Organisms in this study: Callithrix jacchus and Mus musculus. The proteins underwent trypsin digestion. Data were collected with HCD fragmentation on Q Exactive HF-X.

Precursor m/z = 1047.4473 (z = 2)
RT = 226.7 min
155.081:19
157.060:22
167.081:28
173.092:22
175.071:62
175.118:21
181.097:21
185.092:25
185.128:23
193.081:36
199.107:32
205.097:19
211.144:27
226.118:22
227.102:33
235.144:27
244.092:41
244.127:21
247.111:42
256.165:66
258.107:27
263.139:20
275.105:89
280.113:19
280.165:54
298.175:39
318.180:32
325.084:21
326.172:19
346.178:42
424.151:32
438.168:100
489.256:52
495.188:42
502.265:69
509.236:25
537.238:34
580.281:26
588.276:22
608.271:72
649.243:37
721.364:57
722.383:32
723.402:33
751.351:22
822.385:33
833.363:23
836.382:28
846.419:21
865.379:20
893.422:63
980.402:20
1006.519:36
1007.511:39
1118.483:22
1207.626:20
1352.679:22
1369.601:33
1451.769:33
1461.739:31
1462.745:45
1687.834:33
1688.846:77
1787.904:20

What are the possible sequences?
1. LC[Carboxymethyl]YVALDFEQEMATAASSS	fairly high

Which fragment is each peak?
[(438.168, "b3"), (275.105, "b2"), (608.271, "b5"), (175.071, "y2-H2O"), (721.364, "b6"), (495.188, "int(C[Carboxymethyl]YVA)"), (247.111, "a2"), (193.081, "y2"), (537.238, "b4"), (1369.601, "b11"), (424.151, "int(C[Carboxymethyl]YV)"), (836.382, "b7"), (580.281, "a5"), (226.118, "int(ATA-H2O)"), (244.127, "int(ATA)"), (280.113, "y3")]